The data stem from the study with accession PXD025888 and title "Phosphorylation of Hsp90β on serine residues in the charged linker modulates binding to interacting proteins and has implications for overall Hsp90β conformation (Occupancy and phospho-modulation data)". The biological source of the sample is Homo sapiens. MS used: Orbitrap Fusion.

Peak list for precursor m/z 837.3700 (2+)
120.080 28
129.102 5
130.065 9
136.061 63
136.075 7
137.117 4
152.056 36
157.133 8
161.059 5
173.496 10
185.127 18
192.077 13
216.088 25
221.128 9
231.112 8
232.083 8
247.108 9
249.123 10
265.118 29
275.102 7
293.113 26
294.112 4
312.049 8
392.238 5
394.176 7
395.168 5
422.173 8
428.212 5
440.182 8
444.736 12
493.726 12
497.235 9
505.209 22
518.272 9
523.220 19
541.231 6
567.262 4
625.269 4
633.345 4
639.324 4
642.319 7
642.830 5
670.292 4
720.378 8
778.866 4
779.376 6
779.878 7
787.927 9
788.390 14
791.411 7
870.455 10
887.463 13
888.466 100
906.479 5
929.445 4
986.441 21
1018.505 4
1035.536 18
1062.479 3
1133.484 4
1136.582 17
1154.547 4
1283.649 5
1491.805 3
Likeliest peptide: EYFTFPASK[Label:13C(6)15N(2)]S[Phospho]QDR[Label:13C(6)15N(4)] (prob. 95%)
Calculated monoisotopic mass: 1672.7253 Da
Error: +0.1 ppm
Intensity explained: 55%
Protein: Afadin (AFDN, P55196)
Position in protein: 1229-1241
Protein's organism: Homo sapiens
Order not fixed by the main ion series: E1-Y2, P6-S10, Q11-D12
What each peak is:
120.080 28 imm F
129.102 5 ?
130.065 9 ?
136.061 63 ?
136.075 7 imm Y
137.117 4 ?
152.056 36 ?
157.133 8 ?
161.059 5 ?
173.496 10 ?
185.127 18 y1
192.077 13 ?
216.088 25 ?
221.128 9 internal FT-CO
231.112 8 internal FT-H2O
232.083 8 ?
247.108 9 ?
249.123 10 internal FT
265.118 29 a2
275.102 7 b2-H2O
293.113 26 b2
294.112 4 b2 isotope
312.049 8 ?
392.238 5 internal PASK[Label:13C(6)15N(2)]
394.176 7 ?
395.168 5 ?
422.173 8 b3-H2O
428.212 5 y3
440.182 8 b3
444.736 12 y8-H3PO4++
493.726 12 y8++
497.235 9 y4-H3PO4
505.209 22 ?
518.272 9 y9-H3PO4++
523.220 19 b4-H2O
541.231 6 b4
567.262 4 y9++
625.269 4 ?
633.345 4 y5-H3PO4
639.324 4 ?
642.319 7 ?
642.830 5 ?
670.292 4 b5-H2O
720.378 8 y6-H3PO4
778.866 4 ?
779.376 6 ?
779.878 7 ?
787.927 9 ?
788.390 14 ?
791.411 7 y7-H3PO4
870.455 10 ?
887.463 13 ?
888.466 100 y8-H3PO4
906.479 5 ?
929.445 4 ?
986.441 21 y8
1018.505 4 ?
1035.536 18 y9-H3PO4
1062.479 3 ?
1133.484 4 ?
1136.582 17 y10-H3PO4
1154.547 4 ?
1283.649 5 y11-H3PO4
1491.805 3 ?